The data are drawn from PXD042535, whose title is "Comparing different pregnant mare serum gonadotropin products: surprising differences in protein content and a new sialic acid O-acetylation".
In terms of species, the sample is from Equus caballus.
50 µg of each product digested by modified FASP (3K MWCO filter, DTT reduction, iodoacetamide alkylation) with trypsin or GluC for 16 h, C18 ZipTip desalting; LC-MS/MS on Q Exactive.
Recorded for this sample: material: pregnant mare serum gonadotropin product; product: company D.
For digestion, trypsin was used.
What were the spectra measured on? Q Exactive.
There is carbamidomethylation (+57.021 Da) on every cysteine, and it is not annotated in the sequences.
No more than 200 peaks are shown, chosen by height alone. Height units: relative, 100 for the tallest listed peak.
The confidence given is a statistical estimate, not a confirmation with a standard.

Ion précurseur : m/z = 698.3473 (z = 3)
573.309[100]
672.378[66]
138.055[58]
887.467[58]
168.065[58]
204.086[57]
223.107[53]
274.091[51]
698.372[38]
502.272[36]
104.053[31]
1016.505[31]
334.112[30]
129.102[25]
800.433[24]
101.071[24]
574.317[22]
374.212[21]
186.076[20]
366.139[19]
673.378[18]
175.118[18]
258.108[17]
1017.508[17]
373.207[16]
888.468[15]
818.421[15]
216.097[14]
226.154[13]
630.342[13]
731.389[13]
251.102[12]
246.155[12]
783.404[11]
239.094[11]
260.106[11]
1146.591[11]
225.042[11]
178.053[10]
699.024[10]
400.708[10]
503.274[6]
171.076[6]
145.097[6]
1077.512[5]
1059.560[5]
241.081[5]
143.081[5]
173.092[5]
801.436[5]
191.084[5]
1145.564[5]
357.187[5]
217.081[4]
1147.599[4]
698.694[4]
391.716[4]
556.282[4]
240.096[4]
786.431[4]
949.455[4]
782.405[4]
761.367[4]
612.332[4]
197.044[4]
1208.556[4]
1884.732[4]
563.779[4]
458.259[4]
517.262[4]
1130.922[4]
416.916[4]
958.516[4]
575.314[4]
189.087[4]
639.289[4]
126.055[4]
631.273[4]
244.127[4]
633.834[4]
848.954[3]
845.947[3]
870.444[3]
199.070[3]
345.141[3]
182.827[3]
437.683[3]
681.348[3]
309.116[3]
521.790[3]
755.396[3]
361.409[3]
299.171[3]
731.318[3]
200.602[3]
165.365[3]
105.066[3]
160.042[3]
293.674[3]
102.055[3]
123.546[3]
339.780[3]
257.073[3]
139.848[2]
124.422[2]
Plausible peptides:
- TAKDTLTSMQESQVAQQAR, very high
Formula: C84H145N27O33S
Theoretical neutral mass: 2092.0219 Da
Precursor mass error: -0.9 ppm
Bonds covered: 15 of 18
Organism: Equus caballus
Observed mass: 2092.020 Da
Residues the ladder does not order: T1-A2, K3-T5
Fragment assignments: 101.071 (imm(Q)), 102.055 (imm(E)), 104.053 (imm(M)), 145.097 (a2+), 171.076 (int TS-H2O), 173.092 (b2+), 175.118 (y1+), 189.087 (int TS), 199.070 (int DT-H2O), 216.097 (int SQ), 217.081 (int DT), 240.096 (int QE-H2O), 244.127 (int KD), 246.155 (y2+), 258.108 (int QE), 260.106 (int MQ), 299.171 (int QVA), 345.141 (int QES), 357.187 (y3-NH3+), 374.212 (y3+), 400.708 (b8-H2O++), 458.259 (int KDTL), 502.272 (y4+), 503.274 (y4+ 13C), 517.262 (b5+), 556.282 (y5-NH3+), 563.779 (y10-H2O++), 573.309 (y5+), 574.317 (y5+ 13C), 612.332 (b6-H2O+), 630.342 (b6+), 672.378 (y6+), 673.378 (y6+ 13C), 731.389 (b7+), 783.404 (y7-NH3+), 800.433 (y7+), 801.436 (y7+ 13C), 818.421 (b8+), 870.444 (y8-NH3+), 887.467 (y8+), 888.468 (y8+ 13C), 949.455 (b9+), 1016.505 (y9+), 1017.508 (y9+ 13C), 1077.512 (b10+)